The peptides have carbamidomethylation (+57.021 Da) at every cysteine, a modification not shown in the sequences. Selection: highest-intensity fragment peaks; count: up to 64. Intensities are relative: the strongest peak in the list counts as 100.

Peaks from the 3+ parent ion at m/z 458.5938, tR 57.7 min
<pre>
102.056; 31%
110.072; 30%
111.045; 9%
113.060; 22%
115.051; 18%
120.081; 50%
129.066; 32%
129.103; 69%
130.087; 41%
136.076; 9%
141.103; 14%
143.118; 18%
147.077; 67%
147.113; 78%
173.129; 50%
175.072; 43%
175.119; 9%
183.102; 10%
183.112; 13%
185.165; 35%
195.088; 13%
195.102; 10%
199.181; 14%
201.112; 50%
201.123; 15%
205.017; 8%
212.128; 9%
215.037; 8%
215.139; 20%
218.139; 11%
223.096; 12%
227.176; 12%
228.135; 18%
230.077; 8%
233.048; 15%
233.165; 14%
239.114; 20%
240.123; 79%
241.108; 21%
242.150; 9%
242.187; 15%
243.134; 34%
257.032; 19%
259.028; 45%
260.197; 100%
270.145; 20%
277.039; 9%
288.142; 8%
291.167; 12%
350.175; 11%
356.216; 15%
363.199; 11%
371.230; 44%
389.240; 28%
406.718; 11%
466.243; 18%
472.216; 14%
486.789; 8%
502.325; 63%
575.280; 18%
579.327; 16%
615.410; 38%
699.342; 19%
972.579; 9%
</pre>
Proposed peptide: SSINDK(+114.04)IIELK
Estimated confidence: 99%
Mods: a diglycine remnant of ubiquitin on K6 | Precursor mass error: +2.5 ppm | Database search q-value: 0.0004 | Observed mass: 1372.760 Da
Peak annotations:
<pre>
102.056; 31% = E immonium
110.072; 30% = none
111.045; 9% = none
113.060; 22% = none
115.051; 18% = none
120.081; 50% = none
129.066; 32% = none
129.103; 69% = y1-H2O
130.087; 41% = y1-NH3
136.076; 9% = none
141.103; 14% = none
143.118; 18% = none
147.077; 67% = a2
147.113; 78% = y1
173.129; 50% = none
175.072; 43% = b2
175.119; 9% = none
183.102; 10% = none
183.112; 13% = none
185.165; 35% = none
195.088; 13% = none
195.102; 10% = none
199.181; 14% = none
201.112; 50% = none
201.123; 15% = none
205.017; 8% = none
212.128; 9% = none
215.037; 8% = none
215.139; 20% = none
218.139; 11% = none
223.096; 12% = none
227.176; 12% = none
228.135; 18% = none
230.077; 8% = none
233.048; 15% = none
233.165; 14% = none
239.114; 20% = none
240.123; 79% = none
241.108; 21% = none
242.150; 9% = none
242.187; 15% = y2-H2O
243.134; 34% = none
257.032; 19% = none
259.028; 45% = none
260.197; 100% = y2
270.145; 20% = b3-H2O
277.039; 9% = none
288.142; 8% = none
291.167; 12% = none
350.175; 11% = none
356.216; 15% = internal-IIE
363.199; 11% = none
371.230; 44% = y3-H2O
389.240; 28% = y3
406.718; 11% = none
466.243; 18% = none
472.216; 14% = internal-NDK(+114.04)
486.789; 8% = y7++
502.325; 63% = y4
575.280; 18% = none
579.327; 16% = none
615.410; 38% = y5
699.342; 19% = none
972.579; 9% = y7
</pre>

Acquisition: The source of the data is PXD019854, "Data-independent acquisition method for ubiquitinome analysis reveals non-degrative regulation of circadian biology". Origin (species): Homo sapiens. Sample details: strain: U2OS; material: cells; treatment: MG132 (proteasome inhibitor); dose: 10 µM; time: 4 h; medium: DMEM with 10% fetal bovine serum; extract: diGly (K-ε-GG) antibody enrichment; fraction: pool P2. Proteolysis was carried out with trypsin. Fragmentation was carried out by HCD, with Q Exactive as the instrument.